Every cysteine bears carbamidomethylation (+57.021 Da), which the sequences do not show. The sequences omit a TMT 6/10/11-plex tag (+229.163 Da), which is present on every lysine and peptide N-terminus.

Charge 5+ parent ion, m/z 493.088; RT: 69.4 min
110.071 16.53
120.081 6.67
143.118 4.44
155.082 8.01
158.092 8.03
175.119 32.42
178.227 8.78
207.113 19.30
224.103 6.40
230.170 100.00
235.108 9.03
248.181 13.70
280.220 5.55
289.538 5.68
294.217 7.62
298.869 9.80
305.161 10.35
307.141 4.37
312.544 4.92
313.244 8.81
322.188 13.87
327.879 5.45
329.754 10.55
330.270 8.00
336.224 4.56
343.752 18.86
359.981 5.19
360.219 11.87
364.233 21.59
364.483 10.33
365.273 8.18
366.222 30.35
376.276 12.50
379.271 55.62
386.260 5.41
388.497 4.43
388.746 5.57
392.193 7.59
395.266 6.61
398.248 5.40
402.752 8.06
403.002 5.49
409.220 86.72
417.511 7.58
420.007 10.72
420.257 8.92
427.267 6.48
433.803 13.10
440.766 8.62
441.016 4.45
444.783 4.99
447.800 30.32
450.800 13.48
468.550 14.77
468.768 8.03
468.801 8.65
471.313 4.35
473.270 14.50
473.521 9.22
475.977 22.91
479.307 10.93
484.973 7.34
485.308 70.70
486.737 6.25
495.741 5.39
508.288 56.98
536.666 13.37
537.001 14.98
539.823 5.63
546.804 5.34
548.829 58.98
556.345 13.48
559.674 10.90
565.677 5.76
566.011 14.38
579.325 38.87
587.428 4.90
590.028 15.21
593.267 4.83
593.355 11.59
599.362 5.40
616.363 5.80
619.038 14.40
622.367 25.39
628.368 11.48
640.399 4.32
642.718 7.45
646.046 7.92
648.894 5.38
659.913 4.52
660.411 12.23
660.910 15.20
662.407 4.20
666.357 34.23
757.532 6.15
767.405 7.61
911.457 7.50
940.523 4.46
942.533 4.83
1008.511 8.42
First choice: KVAHSDKPGSTSAVSFR (99%)
Mods: only the fixed ones
Explained intensity: 59%
Backbone bonds with an ion: 16 of 16
Protein match: Vesicle-associated membrane protein-associated protein A (Vapa, Q9WV55)
Precursor neutral mass: 2460.404 Da
Residues the ladder does not order: none
Assigned peaks: 230.170 [whole tag], 409.220 [y3], 485.308 [b7(3+)], 548.829 [b6(2+)], 508.288 [y4], 379.271 [b3(2+)], 579.325 [y5], 666.357 [y6], 175.119 [y1], 366.222 [b6(3+)], 447.800 [b4(2+)], 207.113 [internal SF-CO], 343.752 [b2(2+)], 110.071 [immonium H], 537.001 [b9(3+) iso1], 322.188 [y2], 536.666 [b9(3+)], 628.368 [b12(3+)], 305.161 [y2-NH3], 298.869 [b4(3+)], 235.108 [internal SF], 1008.511 [y10], 158.092 [y1-NH3], 155.082 [internal PG], 294.217 [b1(2+)], 767.405 [y7], 392.193 [y3-NH3], 911.457 [y9], 120.081 [immonium F], 757.532 [b3], 565.677 [b10(3+)], 539.823 [b6-H2O(2+)], 327.879 [b5(3+)], 599.362 [b11(3+)], 587.428 [b1]

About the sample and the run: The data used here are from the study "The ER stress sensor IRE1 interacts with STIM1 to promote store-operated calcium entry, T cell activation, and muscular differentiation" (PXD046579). The analysed material came from Mus musculus. Sample conditions: strain: mouse embryonic fibroblasts; material: cells; medium: 25 mM glucose medium; extract: Fe-NTA phosphopeptide enrichment; mixed genotypes: IRE1 knockout and IRE1 knockout with IRE1-HA re-expression. The digesting enzyme was trypsin. The instrument in this experiment was Orbitrap Fusion Lumos; ions were fragmented by HCD.